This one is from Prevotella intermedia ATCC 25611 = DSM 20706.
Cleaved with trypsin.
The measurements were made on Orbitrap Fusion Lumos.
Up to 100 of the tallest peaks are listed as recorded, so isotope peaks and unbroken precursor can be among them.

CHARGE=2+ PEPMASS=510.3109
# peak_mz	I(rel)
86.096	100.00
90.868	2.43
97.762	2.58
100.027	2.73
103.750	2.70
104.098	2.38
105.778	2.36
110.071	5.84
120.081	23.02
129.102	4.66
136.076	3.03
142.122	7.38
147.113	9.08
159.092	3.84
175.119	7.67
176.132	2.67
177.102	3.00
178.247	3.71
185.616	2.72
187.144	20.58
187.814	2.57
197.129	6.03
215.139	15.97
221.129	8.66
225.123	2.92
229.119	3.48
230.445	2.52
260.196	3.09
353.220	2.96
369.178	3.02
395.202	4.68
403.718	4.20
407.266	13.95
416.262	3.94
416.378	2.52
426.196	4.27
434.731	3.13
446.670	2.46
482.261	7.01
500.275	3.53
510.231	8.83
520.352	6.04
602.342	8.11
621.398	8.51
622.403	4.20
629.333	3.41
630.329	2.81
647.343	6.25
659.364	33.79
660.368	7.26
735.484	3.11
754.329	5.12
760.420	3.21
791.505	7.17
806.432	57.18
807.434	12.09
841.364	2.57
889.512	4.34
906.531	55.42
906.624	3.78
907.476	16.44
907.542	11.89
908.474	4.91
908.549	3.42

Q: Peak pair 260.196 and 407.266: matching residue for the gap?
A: Gap: 147.070 | Match: phenylalanine (F) | Residue mass: 147.068

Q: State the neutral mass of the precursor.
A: 1018.607 Da, obtained as 2 × (m/z − 1.00728).

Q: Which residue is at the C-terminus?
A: That is lysine (K).

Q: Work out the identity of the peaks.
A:
147.113  y(1)
260.196  y(2)
407.266  y(3)
520.352  y(4)
621.398  y(5)
791.505  y(7)
906.531  y(8)
229.119  b(2)
500.275  b(5)
760.420  b(7)
129.102  y(1)-H2O
889.512  y(8)-NH3
482.261  b(5)-H2O
187.144  internal LT-CO
197.129  internal LT-H2O
215.139  internal LT
86.096  immonium L/I
120.081  immonium F
622.403  y(5)+i
907.542  y(8)+i
908.549  y(8)+2i

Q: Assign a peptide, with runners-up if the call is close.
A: IDGLTIFIK - high, 99%

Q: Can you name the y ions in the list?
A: y1, y2, y3, y4, y5, y7 and y8.

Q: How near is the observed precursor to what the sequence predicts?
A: The mass error is +0.9 ppm, as the calculated m/z is 510.3104.

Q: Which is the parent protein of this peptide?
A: Peptidase (CTM62_11210, A0A2D3L9R7), residues 233 to 241; number of other genes with the same peptide: 2.